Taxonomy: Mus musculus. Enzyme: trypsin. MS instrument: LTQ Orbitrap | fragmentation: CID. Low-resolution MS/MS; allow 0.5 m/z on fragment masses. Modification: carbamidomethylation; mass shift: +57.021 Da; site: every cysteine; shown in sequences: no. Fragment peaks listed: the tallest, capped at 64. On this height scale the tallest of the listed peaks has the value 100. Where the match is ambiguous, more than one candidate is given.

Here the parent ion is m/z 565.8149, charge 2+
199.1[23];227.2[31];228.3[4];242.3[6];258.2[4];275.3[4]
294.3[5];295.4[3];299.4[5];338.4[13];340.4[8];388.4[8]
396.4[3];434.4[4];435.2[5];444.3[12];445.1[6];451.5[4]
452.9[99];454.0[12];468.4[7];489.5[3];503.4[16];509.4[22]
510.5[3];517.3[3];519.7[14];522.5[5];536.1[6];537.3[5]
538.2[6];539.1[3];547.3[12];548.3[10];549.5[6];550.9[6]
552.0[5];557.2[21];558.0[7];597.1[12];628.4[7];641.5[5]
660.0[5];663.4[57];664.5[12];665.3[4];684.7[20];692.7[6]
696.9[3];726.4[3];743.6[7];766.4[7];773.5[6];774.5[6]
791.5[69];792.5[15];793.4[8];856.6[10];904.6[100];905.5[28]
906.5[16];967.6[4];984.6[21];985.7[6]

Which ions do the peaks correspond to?
275.3 [y2 +QK]; 388.4 [y3 +I]; 503.4 [y4 +D]; 663.4 [y5 +C]; 791.5 [y6 +Q]; 396.4 [y6^2]; 904.6 [y7 +L]; 452.9 [y7^2]; 509.4 [y8^2 +L]; 227.2 [b2 +LL]; 340.4 [b3 +L]; 468.4 [b4 +Q]; 628.4 [b5 +C]; 743.6 [b6 +D]; 856.6 [b7 +I]; 984.6 [b8 +Q]; 258.2 [y2-NH3]; 773.5 [y6-H2O]; 774.5 [y6-NH3]; 451.5 [b4-NH3]; 726.4 [b6-NH3]; 967.6 [b8-NH3]; 199.1 [a2]; 557.2 [prec-H2O^2]; 664.5 [y5 13C]; 792.5 [y6 13C]; 905.5 [y7 13C]; 985.7 [b8 13C]

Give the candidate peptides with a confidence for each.
LLLQCDIQK
Conf.: very strong, 99%

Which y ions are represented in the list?
y2, y3, y4, y5, y6, y7 and y8.

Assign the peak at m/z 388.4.
m/z 388.4 is due to y3, that is, the last 3 residues (IQK), charge 1+.